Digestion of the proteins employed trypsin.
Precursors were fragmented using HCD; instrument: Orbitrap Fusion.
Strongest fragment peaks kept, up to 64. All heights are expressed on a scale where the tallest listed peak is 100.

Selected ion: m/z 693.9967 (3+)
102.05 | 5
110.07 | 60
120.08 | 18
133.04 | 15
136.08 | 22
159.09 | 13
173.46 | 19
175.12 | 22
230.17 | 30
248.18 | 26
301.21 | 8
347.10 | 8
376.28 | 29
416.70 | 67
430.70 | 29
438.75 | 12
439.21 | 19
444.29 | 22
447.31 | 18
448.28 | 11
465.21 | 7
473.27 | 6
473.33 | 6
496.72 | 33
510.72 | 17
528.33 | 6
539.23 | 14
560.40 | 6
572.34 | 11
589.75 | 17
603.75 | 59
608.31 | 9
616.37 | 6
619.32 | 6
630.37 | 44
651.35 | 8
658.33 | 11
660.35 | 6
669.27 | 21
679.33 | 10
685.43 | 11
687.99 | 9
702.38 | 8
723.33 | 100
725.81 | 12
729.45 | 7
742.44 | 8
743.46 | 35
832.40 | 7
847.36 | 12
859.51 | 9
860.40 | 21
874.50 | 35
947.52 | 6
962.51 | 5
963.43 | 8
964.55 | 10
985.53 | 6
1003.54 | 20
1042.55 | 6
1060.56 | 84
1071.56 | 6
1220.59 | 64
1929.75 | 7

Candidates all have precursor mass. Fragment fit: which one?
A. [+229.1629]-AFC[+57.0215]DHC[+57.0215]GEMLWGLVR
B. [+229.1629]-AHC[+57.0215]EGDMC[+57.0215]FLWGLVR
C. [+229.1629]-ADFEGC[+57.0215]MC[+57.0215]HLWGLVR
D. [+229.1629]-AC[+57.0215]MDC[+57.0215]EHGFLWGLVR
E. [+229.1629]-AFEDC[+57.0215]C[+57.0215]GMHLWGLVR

A = [+229.1629]-AFC[+57.0215]DHC[+57.0215]GEMLWGLVR.

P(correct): 0.99
Peak labels: 723.33 b4 | 1060.56 y9 | 1220.59 y10 | 110.07 immonium H | 603.75 b8^2 | 630.37 y5 | 874.50 y7 | 743.46 y6 | 230.17 cleaved tag | 430.70 b5^2 | 175.12 y1 | 444.29 y4 | 669.27 b9^2 | 860.40 b5 | 1003.54 y8 | 120.08 immonium F | 510.72 b6^2 | 133.04 immonium C(cam) | 539.23 b7^2 | 159.09 immonium W | 725.81 b10^2 | 847.36 b12^2 | 448.28 b2 | 679.33 y11^2 | 608.31 b3 | 687.99 precursor-H2O^3 | 301.21 b1 | 347.10 int C[+57.0215]GE | 832.40 a5 | 985.53 y8-H2O | 1042.55 y9-H2O | 102.05 immonium E